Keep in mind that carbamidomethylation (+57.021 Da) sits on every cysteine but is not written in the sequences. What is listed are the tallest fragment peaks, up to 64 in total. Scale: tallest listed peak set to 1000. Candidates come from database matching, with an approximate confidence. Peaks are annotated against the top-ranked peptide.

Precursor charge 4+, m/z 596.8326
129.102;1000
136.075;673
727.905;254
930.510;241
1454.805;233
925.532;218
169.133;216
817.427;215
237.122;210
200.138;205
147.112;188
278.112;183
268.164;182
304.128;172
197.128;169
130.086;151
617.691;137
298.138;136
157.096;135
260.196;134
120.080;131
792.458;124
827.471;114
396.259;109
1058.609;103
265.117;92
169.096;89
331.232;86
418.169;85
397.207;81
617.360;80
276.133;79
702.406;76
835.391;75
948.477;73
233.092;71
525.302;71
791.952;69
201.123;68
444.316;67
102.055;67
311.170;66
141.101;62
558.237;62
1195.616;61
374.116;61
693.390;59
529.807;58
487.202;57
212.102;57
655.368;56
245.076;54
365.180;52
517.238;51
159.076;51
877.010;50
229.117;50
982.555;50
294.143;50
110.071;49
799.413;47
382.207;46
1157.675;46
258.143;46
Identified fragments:
147.112  y1
260.196  y2
331.232  y3
444.316  y4
702.406  y6
817.427  y7
1058.609  y9
529.807  y9++
1157.675  y10
791.952  y14++
827.471  y15++
877.010  y16++
925.532  y17++
617.360  y17+++
982.555  y18++
655.368  y18+++
157.096  b2
258.143  b3
930.510  b9
1454.805  b14
727.905  b14++
130.086  y1-NH3
799.413  y7-H2O
517.238  b5-H2O
129.102  a2
141.101  PA-CO internal
159.076  GT internal
169.096  PA internal
169.133  PV-CO internal
197.128  PV internal
200.138  AK internal
201.123  EV-CO internal
212.102  NP internal
229.117  EV internal
237.122  TY-CO internal
245.076  DE internal
265.117  TY internal
268.164  PVA internal
278.112  YN internal
298.138  PAE internal
311.170  NPV internal
374.116  DEE internal
382.207  NPVA internal
396.259  PVAK internal
397.207  PAEV internal
487.202  IDEE internal
525.302  PAEVK internal
102.055  immonium E
136.075  immonium Y
617.691  y17+++ 13C
792.458  y14++ 13C
Candidates:
1) VGTYNPVAKPAEVKIDEELALK 99%
PTMs: none; Chemical formula: C108H178N26O34; Calculated monoisotopic mass: 2383.2999 Da; Bond coverage: 17 of 21; From protein: Small ribosomal subunit protein bS16 (rpsP, P21474); Location: 37-58; Cleavage: one end was not made by the enzyme

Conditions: Species sampled: Bacillus subtilis subsp. subtilis str. 168. Sample details: strain: 168 trp+; material: cells (intracellular proteins); extract: Lys-C digest; method: Q Exactive, HCD. Acquired with HCD fragmentation.